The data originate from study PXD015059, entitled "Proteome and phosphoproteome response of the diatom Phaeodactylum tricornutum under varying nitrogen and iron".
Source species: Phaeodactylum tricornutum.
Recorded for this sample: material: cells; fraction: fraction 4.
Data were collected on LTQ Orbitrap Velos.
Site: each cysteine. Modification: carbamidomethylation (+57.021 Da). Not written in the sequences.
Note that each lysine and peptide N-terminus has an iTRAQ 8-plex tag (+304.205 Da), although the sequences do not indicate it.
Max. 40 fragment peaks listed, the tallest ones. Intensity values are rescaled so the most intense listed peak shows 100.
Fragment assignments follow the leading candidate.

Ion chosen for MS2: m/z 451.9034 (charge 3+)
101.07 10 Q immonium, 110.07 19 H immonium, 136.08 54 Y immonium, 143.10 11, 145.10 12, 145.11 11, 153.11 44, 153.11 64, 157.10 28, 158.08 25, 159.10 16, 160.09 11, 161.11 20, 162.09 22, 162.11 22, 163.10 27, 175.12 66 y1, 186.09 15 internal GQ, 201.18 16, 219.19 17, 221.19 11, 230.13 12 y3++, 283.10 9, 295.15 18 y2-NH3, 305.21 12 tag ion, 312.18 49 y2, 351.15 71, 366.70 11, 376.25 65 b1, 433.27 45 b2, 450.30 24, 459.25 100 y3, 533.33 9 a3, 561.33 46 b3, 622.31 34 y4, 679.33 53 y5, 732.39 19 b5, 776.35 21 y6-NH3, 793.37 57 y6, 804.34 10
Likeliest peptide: AGQNGYFHR
Assignment confidence: 99%
Alternative assignments: n/a
Chemical formula: C53[13C]7H88N19[15N]O16
Theoretical neutral mass: 1352.6892 Da
Explained intensity: 59%
Neutral mass: 1352.688 Da